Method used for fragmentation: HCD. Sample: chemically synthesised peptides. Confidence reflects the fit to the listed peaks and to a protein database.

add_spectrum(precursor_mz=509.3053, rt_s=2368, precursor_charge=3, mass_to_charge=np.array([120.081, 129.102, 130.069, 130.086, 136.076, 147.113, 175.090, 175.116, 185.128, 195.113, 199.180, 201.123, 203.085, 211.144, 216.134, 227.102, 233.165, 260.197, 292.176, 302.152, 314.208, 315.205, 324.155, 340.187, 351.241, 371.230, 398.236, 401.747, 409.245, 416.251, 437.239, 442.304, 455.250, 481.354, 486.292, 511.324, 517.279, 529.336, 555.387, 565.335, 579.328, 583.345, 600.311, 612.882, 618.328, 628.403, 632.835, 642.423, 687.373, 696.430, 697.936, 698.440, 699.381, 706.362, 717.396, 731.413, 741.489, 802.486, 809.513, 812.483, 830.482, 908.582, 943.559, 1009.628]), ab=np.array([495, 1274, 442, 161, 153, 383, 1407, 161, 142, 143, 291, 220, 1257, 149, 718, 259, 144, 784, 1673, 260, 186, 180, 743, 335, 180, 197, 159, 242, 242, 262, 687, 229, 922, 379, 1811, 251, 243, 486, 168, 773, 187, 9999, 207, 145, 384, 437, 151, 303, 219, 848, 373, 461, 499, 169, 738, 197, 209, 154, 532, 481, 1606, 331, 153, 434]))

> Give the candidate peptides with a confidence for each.
- MAVSKTVLIPPELK 0.99

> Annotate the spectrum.
147.113 y1 +K | 260.197 y2 +L | 486.292 y4 +PE | 583.345 y5 +P | 292.176 y5++ | 696.430 y6 +I | 809.513 y7 +L | 908.582 y8 +V | 1009.628 y9 +T | 612.882 y11++ +SK | 697.936 y13++ +AV | 203.085 b2 +MA | 302.152 b3 +V | 517.279 b5 +SK | 618.328 b6 +T | 717.396 b7 +V | 830.482 b8 +L | 943.559 b9 +I | 129.102 y1-H2O | 130.086 y1-NH3 | 371.230 y3-H2O | 565.335 y5-H2O | 600.311 b6-H2O | 699.381 b7-H2O | 175.090 a2 | 802.486 a8 | 195.113 internal-PP | 201.123 internal-TV | 211.144 internal-IP | 216.134 internal-SK | 227.102 internal-PE | 314.208 internal-TVL | 315.205 internal-VSK | 324.155 internal-PPE | 340.187 internal-PEL | 416.251 internal-VSKT | 437.239 internal-IPPE | 442.304 internal-KTVL | 698.440 y13++ isotope